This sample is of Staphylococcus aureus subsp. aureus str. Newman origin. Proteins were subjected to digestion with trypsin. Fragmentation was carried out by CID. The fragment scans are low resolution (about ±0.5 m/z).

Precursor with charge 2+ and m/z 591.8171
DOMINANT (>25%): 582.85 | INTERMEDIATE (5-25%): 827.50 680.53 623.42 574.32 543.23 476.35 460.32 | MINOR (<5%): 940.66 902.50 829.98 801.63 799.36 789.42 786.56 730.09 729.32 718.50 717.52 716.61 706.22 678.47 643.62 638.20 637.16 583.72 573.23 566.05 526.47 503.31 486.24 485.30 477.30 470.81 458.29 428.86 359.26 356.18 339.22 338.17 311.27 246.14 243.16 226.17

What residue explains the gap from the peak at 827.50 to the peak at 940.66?
The gap amounts to 113.16; the matching residue is leucine or isoleucine (L/I) at residue mass 113.08.

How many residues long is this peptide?
The peptide is 10 residues long.

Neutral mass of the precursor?
Take the m/z, subtract 1.00728, multiply what remains by 2, and you get 1181.620 Da.

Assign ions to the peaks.
mz,ion
460.32,y4+
623.42,y5+ +Y
680.53,y6+ +G
827.50,y7+ +F
940.66,y8+ +L
356.18,b3+ +QNL
503.31,b4+ +F
339.22,b3-NH3+
486.24,b4-NH3+
543.23,b5-NH3+
582.85,parent-H2O++

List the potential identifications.
#1 QNLFGYTLAR (99%)